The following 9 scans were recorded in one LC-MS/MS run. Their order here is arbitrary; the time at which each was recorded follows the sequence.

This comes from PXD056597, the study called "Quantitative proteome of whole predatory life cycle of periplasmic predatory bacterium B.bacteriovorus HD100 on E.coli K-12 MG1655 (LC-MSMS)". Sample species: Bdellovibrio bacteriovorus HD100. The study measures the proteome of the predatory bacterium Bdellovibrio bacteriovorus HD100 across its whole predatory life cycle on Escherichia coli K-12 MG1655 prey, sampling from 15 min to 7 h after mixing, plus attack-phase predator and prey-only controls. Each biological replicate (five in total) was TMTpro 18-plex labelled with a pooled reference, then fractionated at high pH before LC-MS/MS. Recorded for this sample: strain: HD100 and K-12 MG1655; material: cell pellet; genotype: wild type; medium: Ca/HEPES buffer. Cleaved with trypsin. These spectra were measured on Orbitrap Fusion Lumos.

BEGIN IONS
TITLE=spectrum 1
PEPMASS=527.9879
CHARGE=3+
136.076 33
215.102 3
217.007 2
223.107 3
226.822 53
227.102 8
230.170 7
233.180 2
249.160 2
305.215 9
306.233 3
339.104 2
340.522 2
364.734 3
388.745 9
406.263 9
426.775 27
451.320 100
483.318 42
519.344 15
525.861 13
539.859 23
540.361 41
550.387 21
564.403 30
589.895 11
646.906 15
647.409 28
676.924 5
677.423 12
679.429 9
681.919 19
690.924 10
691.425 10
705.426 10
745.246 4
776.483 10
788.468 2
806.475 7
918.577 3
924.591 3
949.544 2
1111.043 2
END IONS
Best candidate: [TMTpro]-TLWTPEVK[TMTpro]
Certainty: very high, 99%
Fragment annotation: 305.22 (cleaved tag), 388.75 (y4^2+), 406.26 (b1), 451.32 (y1), 519.34 (b2), 550.39 (y2), 677.42 (a3), 679.43 (y3), 705.43 (b3), 776.48 (y4), 788.47 (b4-H2O), 806.48 (b4)
Elution time: 73.2 minutes

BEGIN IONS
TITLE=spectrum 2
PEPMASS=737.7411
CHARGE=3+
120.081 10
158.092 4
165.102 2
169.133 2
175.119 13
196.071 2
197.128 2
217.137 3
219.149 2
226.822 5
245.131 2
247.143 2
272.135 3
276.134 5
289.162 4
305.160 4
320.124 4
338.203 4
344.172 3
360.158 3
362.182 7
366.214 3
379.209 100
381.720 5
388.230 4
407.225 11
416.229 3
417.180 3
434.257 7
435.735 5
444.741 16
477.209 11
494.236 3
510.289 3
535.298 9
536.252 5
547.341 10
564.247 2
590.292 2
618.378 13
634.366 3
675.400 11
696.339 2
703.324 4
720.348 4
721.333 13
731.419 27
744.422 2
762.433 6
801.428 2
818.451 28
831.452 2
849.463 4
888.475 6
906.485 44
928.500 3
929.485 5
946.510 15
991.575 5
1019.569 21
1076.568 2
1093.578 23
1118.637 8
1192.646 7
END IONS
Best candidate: [TMTpro]-ELAGSSGLVFQSPVFVNR
Certainty: very high, 99%
Fragment annotation: 120.08 (imm(F)), 158.09 (y1-NH3), 169.13 (internal PV-CO), 175.12 (y1), 197.13 (internal PV), 219.15 (internal VF-CO), 247.14 (internal VF), 272.14 (y2-NH3), 276.13 (internal FQ), 289.16 (y2), 366.21 (y6^2+), 388.23 (y3), 434.26 (b1), 535.30 (y4), 547.34 (b2), 618.38 (b3), 634.37 (y5), 675.40 (b4), 731.42 (y6), 744.42 (b5-H2O), 762.43 (b5), 801.43 (y7-NH3), 818.45 (y7), 831.45 (b6-H2O), 849.46 (b6), 888.48 (b7-H2O), 906.49 (b7), 928.50 (y8-H2O), 929.49 (y8-NH3), 946.51 (y8), 991.58 (a8), 1019.57 (b8), 1093.58 (y9), 1118.64 (b9), 1192.65 (y10)
Elution time: 83.1 minutes

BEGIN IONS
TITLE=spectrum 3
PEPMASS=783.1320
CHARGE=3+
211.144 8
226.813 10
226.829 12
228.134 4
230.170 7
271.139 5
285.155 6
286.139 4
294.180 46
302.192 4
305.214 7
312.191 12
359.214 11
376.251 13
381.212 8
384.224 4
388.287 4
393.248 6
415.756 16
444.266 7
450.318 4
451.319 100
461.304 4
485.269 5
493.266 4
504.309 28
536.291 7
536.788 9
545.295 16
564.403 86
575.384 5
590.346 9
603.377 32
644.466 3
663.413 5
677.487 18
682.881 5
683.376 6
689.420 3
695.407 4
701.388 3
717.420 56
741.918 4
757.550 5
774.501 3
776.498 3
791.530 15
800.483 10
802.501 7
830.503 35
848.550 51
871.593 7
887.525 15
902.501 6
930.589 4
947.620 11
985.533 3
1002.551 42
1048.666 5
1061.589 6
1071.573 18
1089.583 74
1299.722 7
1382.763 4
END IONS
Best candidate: [TMTpro]-AQVNLGDSPLTVGNLIK[TMTpro]
Certainty: very high, 99%
Fragment annotation: 211.14 (internal PL), 228.13 (internal QV), 271.14 (internal VGN), 285.16 (internal NLG), 286.14 (internal LGD), 294.18 (internal PLT-H2O), 305.21 (cleaved tag), 312.19 (internal PLT), 376.25 (b1), 384.22 (internal VNLG), 451.32 (y1), 504.31 (b2), 564.40 (y2), 575.38 (a3), 603.38 (b3), 677.49 (y3), 717.42 (b4), 774.50 (y4-NH3), 791.53 (y4), 830.50 (b5), 848.55 (y5), 887.53 (b6), 930.59 (y6-NH3), 947.62 (y6), 985.53 (b7-NH3), 1002.55 (b7), 1048.67 (y7), 1061.59 (a8), 1071.57 (b8-H2O), 1089.58 (b8), 1299.72 (b10), 1382.76 (b11-H2O)
Elution time: 84.6 minutes

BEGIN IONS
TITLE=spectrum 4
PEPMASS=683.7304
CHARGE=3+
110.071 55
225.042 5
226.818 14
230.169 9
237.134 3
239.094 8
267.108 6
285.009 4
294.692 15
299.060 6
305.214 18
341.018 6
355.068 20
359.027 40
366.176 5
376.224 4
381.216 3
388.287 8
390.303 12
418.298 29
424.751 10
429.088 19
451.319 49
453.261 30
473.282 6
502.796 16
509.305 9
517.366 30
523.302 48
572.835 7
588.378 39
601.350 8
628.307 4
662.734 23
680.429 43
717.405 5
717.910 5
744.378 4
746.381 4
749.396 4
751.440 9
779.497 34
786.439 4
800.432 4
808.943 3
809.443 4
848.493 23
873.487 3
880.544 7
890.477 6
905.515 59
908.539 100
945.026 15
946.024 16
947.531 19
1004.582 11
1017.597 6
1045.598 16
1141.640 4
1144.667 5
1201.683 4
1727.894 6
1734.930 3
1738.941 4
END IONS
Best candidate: [TMTpro]-IVYVEHVGPYHK[TMTpro]
Certainty: very high, 99%
Fragment annotation: 110.07 (imm(H)), 237.13 (internal HV), 267.11 (internal EH), 294.69 (y2^2+), 305.21 (cleaved tag), 366.18 (internal VEH), 376.22 (y3^2+), 390.30 (a1), 418.30 (b1), 424.75 (y4^2+), 451.32 (y1), 453.26 (y5^2+), 502.80 (y6^2+), 517.37 (b2), 523.30 (b6^2+), 572.84 (b7^2+), 588.38 (y2), 601.35 (b8^2+), 680.43 (b3), 751.44 (y3), 779.50 (b4), 848.49 (y4), 880.54 (a5), 905.52 (y5), 908.54 (b5), 1004.58 (y6), 1017.60 (a6), 1045.60 (b6), 1141.64 (y7), 1144.67 (b7), 1201.68 (b8)
Elution time: 60.1 minutes

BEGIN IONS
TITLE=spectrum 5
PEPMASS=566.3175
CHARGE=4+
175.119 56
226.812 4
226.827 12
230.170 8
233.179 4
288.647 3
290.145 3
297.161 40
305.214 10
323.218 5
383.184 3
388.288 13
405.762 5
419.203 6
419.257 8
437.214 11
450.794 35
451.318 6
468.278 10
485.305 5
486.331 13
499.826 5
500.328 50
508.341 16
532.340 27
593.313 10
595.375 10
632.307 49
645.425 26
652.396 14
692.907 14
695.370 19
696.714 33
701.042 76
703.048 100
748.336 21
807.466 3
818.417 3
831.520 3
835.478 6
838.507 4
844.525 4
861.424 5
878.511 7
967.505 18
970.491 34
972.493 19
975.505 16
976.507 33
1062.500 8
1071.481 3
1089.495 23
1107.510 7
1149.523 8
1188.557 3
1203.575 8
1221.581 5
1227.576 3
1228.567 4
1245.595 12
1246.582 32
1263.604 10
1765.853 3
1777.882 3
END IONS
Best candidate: [TMTpro]-YK[TMTpro]VPSGGSLGDRFDR
Certainty: very high, 99%
Fragment annotation: 175.12 (y1), 288.65 (y4-NH3^2+), 290.15 (y2), 297.16 (y4^2+), 305.21 (cleaved tag), 383.18 (y6^2+), 419.20 (y3-H2O), 437.21 (y3), 450.79 (b2^2+), 468.28 (b1), 500.33 (b3^2+), 593.31 (y4), 632.31 (y12^2+), 692.91 (b8^2+), 696.71 (b14^3+), 748.34 (y6-NH3), 835.48 (b11^2+), 861.42 (y7-NH3), 1062.50 (y10-NH3), 1149.52 (y11-NH3), 1245.60 (y12-H2O), 1246.58 (y12-NH3), 1263.60 (y12)
Probable co-eluting peptide: [TMTpro]-NIIVSGGTGSGK[TMTpro] (3+), giving 451.32 (y1), 508.34 (y2), 532.34 (b2), 595.38 (y3), 645.43 (b3), 652.40 (y4), 831.52 (b5)
Elution time: 53.9 minutes

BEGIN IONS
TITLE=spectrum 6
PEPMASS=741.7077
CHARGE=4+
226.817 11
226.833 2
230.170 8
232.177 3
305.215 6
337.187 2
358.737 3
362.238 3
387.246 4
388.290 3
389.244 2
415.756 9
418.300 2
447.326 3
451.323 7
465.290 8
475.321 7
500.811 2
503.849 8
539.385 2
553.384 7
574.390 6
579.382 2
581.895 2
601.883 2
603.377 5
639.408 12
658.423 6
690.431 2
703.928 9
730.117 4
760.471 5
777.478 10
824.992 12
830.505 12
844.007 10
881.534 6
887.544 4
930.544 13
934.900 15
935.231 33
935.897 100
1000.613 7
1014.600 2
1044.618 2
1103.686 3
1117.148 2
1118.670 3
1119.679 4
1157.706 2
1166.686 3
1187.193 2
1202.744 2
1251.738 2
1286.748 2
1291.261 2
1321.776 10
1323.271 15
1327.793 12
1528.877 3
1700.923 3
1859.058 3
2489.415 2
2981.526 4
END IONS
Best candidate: [TMTpro]-GIVK[TMTpro]VGDEIEIVGIRPTQK[TMTpro]
Certainty: very high, 99%
Fragment annotation: 305.22 (cleaved tag), 362.24 (b1), 389.24 (y4^2+), 447.33 (a2), 451.32 (y1), 475.32 (b2), 503.85 (b4^2+), 553.38 (b5^2+), 574.39 (b3), 579.38 (y2), 581.90 (b6^2+), 601.88 (y8^2+), 639.41 (b7^2+), 658.42 (y9^2+), 703.93 (b8^2+), 760.47 (b9^2+), 777.48 (y4), 824.99 (b10^2+), 830.51 (y17^3+), 844.01 (y12^2+), 881.53 (b11^2+), 1103.69 (y7), 1859.06 (y14)
Elution time: 77.1 minutes

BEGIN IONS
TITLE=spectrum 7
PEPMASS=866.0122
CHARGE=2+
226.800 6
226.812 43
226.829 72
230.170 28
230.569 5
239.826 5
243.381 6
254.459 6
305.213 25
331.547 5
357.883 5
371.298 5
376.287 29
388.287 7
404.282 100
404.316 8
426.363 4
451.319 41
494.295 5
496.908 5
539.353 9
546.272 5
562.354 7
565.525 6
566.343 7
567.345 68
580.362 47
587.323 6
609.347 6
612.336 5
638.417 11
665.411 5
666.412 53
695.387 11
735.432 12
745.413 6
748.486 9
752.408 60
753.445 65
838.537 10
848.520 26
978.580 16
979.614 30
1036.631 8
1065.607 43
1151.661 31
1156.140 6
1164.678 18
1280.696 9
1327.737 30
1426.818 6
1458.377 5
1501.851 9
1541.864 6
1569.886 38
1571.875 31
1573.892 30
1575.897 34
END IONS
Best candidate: [TMTpro]-VYVSILGDEK[TMTpro]
Certainty: very high, 99%
Fragment annotation: 305.21 (cleaved tag), 376.29 (a1), 404.28 (b1), 451.32 (y1), 539.35 (a2), 562.35 (y2-H2O), 567.35 (b2), 580.36 (y2), 638.42 (a3), 666.41 (b3), 695.39 (y3), 735.43 (b4-H2O), 752.41 (y4), 753.45 (b4), 848.52 (b5-H2O), 978.58 (y6), 979.61 (b6), 1036.63 (b7), 1065.61 (y7), 1151.66 (b8), 1164.68 (y8), 1280.70 (b9), 1327.74 (y9)
Elution time: 78.5 minutes

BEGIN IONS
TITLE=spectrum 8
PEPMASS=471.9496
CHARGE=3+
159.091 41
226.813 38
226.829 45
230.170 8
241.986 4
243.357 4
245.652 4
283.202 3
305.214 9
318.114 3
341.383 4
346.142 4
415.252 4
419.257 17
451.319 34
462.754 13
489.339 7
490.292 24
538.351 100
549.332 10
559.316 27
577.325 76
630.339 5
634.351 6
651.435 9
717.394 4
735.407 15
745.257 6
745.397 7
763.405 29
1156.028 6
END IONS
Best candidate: [TMTpro]-NASWISK[TMTpro]
Certainty: very high, 99%
Fragment annotation: 159.09 (imm(W)), 305.21 (cleaved tag), 419.26 (b1), 451.32 (y1), 490.29 (b2), 538.35 (y2), 549.33 (a3), 559.32 (b3-H2O), 577.33 (b3), 651.44 (y3), 735.41 (a4), 745.40 (b4-H2O), 763.41 (b4)
Elution time: 60.0 minutes

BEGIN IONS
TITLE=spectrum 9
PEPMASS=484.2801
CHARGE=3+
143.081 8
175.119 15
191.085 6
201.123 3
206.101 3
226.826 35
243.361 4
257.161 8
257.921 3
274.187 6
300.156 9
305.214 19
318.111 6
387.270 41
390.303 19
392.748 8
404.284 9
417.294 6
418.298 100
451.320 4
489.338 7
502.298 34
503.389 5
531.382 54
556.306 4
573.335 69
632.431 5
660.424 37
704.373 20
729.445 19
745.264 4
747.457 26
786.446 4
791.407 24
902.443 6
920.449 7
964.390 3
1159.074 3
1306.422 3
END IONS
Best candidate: [TMTpro]-LIESMADLVR
Certainty: very high, 99%
Fragment annotation: 175.12 (y1), 257.16 (y2-NH3), 274.19 (y2), 300.16 (internal ADL), 305.21 (cleaved tag), 318.11 (internal MAD), 387.27 (y3), 390.30 (a1), 418.30 (b1), 502.30 (y4), 503.39 (a2), 531.38 (b2), 556.31 (y5-NH3), 573.34 (y5), 632.43 (a3), 660.42 (b3), 704.37 (y6), 729.45 (b4-H2O), 747.46 (b4), 791.41 (y7), 902.44 (y8-H2O), 920.45 (y8)
Elution time: 87.3 minutes